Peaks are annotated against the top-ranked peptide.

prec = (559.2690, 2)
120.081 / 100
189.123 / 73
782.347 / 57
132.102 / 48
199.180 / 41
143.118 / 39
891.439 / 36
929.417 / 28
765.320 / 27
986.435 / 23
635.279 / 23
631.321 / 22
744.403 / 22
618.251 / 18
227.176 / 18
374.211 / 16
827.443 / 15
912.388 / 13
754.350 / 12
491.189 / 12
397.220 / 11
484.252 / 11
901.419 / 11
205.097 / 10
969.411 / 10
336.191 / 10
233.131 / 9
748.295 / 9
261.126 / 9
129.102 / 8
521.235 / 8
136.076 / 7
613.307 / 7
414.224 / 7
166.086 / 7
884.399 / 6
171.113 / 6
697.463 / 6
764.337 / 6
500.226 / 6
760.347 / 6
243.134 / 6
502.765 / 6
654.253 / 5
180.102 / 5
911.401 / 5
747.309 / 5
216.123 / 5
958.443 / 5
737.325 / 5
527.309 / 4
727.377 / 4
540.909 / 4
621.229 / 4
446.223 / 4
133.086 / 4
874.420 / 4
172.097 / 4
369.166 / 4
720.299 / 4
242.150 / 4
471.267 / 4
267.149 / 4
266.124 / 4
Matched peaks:
132.102: y1
189.123: y2
336.191: y3
521.235: b4
635.279: b5
782.347: b6
929.417: b7
986.435: b8
171.113: y2-H2O
618.251: b5-NH3
764.337: b6-H2O
765.320: b6-NH3
911.401: b7-H2O
912.388: b7-NH3
969.411: b8-NH3
754.350: a6
901.419: a7
958.443: a8
205.097: internal FG
491.189: internal NDNF
120.081: imm(F)
136.076: imm(Y)
Peptide candidates:
  KYNDNFFGL, probability 99%
Molecular formula: C53H72N12O15
Monoisotopic mass: 1116.5240 Da
Share of listed intensity explained: 56%
Cleavages seen: 5 of 8
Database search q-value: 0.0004
From protein: Putative E3 ubiquitin-protein ligase UBR7 (UBR7, Q8N806)
Measured neutral mass: 1116.523 Da
Likely co-fragmented peptide: LLM[Oxidation]IFSHQL [z=2] - b2 227.176, b3 374.211, y3 397.220, y4 484.252, y5 631.321, y6 744.403, y7 891.439

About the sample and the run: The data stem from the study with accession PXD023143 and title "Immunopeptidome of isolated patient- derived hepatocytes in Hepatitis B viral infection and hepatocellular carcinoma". Sample: Homo sapiens. The sample: extract: HLA-I bound peptides (immunoprecipitation). The analysis was done without digesting the sample with a protease. These are HCD spectra acquired on Orbitrap Fusion Lumos.